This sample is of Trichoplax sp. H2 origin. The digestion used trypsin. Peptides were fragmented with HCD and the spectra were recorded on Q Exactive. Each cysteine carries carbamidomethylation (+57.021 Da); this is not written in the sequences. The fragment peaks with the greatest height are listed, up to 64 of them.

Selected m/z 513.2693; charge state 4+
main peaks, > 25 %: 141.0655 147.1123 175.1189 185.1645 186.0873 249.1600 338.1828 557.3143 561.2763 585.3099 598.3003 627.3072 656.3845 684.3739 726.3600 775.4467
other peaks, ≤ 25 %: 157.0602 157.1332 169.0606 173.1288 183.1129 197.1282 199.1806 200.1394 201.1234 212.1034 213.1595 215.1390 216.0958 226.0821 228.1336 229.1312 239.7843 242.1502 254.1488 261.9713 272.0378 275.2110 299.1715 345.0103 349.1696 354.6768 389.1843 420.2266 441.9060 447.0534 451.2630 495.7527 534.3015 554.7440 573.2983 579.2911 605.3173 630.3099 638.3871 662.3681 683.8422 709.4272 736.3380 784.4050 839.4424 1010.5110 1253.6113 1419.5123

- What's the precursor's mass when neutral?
  A neutral mass of 2049.048 Da follows from (m/z − 1.00728) × 4.

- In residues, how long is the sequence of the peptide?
  Peptide length = 20 residues.

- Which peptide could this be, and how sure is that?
  1) RGGVSGAVINEDDAATYVKK (99%)

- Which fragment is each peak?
  147.11,y1 +K
275.21,y2 +K
638.39,y5 +TYV
709.43,y6 +A
299.17,y8^3 +DA
1010.51,y9 +D
1253.61,y11 +NE
627.31,y11^2
683.84,y12^2 +I
229.13,b5^2
585.31,b7 +GA
684.37,b8 +V
561.28,y10-18^2
557.31,a7
656.38,a8
228.13,int(GAV)

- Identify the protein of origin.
  cAMP-dependent protein kinase regulatory subunit (TRIADDRAFT_37279, B3RMG4, Trichoplax adhaerens), residues 98 to 117.

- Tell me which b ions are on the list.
  b5, b7 and b8.

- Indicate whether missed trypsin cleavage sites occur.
  2 skipped, after R1 and K19.

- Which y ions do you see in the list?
  y1, y2, y5, y6, y8, y9, y11 and y12.